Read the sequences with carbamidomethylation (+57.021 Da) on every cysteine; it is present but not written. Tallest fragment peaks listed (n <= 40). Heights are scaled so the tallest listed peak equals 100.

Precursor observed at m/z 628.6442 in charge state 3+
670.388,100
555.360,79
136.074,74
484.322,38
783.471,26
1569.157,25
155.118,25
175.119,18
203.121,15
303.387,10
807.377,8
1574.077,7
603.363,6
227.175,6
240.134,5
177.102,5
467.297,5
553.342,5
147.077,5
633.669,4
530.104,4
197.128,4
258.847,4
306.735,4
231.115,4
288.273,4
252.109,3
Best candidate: VMETDTFNYLDAPVLR 0.90
Bond coverage: 6 of 15 | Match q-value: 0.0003 | Protein's organism: Schistosoma mansoni | Precursor neutral mass: 1882.911 Da
Assigned peaks:
136.074  immonium Y
175.119  y1
197.128  int PV
203.121  a2
231.115  b2
467.297  y4-NH3
484.322  y4
555.360  y5
670.388  y6
783.471  y7

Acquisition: Sample source (organism): Schistosoma mansoni. Sample conditions: material: esophageal fragment of adult worm; time: adult, 45 days after mouse infection. The digestion used trypsin. The data come from Q Exactive HF.